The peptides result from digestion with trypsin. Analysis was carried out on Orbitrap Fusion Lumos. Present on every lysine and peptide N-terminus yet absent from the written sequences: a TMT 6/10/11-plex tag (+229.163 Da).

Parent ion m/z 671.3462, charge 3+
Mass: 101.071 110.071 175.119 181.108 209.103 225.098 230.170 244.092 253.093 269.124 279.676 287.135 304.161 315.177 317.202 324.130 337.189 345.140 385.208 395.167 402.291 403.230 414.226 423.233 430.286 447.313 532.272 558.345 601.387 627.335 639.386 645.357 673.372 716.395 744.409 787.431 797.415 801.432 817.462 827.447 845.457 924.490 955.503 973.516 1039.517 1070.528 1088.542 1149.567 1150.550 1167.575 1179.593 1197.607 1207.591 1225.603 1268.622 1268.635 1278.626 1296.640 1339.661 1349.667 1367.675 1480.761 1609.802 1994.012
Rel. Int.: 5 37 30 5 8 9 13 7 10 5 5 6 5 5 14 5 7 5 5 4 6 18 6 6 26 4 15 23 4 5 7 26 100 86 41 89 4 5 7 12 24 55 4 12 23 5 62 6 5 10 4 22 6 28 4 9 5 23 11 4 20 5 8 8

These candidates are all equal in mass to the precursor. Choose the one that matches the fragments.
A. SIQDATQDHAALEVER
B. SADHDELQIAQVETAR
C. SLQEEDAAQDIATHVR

(A)

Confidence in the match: confident
Interpreted peaks: 101.07 [immonium Q], 110.07 [immonium H], 175.12 [y_1], 181.11 [int(HA-CO)], 209.10 [int(HA)], 225.10 [int(DH-CO)], 230.17 [cleaved tag], 244.09 [int(QD)], 253.09 [int(DH)], 287.14 [y_2-NH3], 304.16 [y_2], 317.20 [b_1], 324.13 [int(DHA)], 345.14 [int(TQD)], 385.21 [int(AALE)], 395.17 [int(DHAA)], 402.29 [a_2], 403.23 [y_3], 430.29 [b_2], 532.27 [y_4], 558.35 [b_3], 645.36 [y_5], 673.37 [b_4], 716.40 [y_6], 744.41 [b_5], 787.43 [y_7], 817.46 [a_6], 827.45 [b_6-H2O], 845.46 [b_6], 924.49 [y_8], 955.50 [b_7-H2O], 973.52 [b_7], 1039.52 [y_9], 1070.53 [b_8-H2O], 1088.54 [b_8], 1149.57 [y_10-H2O], 1150.55 [y_10-NH3], 1167.58 [y_10], 1197.61 [a_9], 1207.59 [b_9-H2O], 1225.60 [b_9], 1268.62 [y_11], 1268.64 [a_10], 1278.63 [b_10-H2O], 1296.64 [b_10], 1339.66 [y_12], 1349.67 [b_11-H2O], 1367.68 [b_11], 1480.76 [b_12], 1609.80 [b_13]